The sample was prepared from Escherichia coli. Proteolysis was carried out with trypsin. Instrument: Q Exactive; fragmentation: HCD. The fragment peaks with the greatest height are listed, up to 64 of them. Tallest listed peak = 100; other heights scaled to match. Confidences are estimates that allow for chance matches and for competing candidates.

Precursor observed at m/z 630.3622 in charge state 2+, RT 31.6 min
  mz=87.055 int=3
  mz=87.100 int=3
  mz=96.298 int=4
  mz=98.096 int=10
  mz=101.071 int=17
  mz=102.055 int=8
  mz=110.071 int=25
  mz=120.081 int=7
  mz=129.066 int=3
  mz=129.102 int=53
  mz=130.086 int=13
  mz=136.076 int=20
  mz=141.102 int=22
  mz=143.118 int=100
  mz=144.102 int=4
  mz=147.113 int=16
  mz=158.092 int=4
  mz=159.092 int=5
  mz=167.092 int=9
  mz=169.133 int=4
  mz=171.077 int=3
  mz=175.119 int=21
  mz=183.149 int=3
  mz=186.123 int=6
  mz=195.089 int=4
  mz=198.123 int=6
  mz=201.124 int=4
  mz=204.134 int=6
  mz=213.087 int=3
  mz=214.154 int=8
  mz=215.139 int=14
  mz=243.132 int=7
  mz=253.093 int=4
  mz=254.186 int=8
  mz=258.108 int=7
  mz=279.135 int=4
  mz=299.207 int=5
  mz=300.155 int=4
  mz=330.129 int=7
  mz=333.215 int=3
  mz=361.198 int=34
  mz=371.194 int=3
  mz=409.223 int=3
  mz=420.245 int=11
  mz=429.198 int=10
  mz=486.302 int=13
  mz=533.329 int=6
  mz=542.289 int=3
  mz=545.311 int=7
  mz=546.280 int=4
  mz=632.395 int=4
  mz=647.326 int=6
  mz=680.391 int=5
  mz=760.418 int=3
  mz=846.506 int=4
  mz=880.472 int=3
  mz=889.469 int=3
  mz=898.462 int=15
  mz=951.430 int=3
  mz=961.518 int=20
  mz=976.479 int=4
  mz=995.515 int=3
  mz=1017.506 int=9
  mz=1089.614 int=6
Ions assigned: {"a1": 143.118, "y1-H2O": 129.102, "y9": 961.518, "y1": 147.113, "y1-NH3": 130.086, "y4": 420.245, "int. DDVV": 429.198, "int. DDV": 330.129, "y10^2": 545.311, "y10": 1089.614, "y5": 533.329, "b2": 299.207, "y6": 632.395, "y3": 333.215}
Ranked matches: {"[+57.0215]-LKDDVVISSVK": "90%"}
Modifications: carbamidomethylation on the N-terminus | Chemical formula: C55H98N14O19 | Explained intensity: 41% | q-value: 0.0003 | Species: Escherichia coli